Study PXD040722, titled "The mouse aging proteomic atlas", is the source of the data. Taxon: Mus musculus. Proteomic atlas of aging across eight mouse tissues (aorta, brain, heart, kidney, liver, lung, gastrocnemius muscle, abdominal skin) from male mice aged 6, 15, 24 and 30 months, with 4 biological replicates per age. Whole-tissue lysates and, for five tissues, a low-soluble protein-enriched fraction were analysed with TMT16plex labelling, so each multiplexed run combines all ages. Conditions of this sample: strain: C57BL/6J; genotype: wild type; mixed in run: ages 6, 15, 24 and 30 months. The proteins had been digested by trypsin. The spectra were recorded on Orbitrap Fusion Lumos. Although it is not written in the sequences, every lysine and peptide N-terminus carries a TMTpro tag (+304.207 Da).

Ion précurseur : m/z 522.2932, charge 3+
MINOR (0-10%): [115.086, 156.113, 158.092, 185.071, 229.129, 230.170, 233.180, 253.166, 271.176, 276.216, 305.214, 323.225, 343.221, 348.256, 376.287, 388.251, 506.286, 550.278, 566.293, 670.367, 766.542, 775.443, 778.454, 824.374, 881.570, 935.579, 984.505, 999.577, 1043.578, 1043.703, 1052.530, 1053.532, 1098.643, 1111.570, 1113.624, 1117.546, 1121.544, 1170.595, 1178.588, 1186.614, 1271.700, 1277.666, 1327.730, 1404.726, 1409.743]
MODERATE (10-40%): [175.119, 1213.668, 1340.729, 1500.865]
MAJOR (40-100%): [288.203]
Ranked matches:
1) M(ox)KDYDLR | 98%
Elemental formula: C56[13C]14H115N13[15N]4O20S | Bonds covered: 4 of 6 | Species: Mus musculus | Residues whose order the peaks leave open: K2-D3, Y4-D5
Labelled peaks:
y2: 288.203
b5-CH4SO: 1213.668
y1: 175.119
y4: 566.293
b3-CH4SO: 935.579
y2-NH3: 271.176
b5: 1277.666
cleaved tag: 305.214
y1-NH3: 158.092
b3: 999.577
b4-CH4SO: 1098.643
y6: 1113.624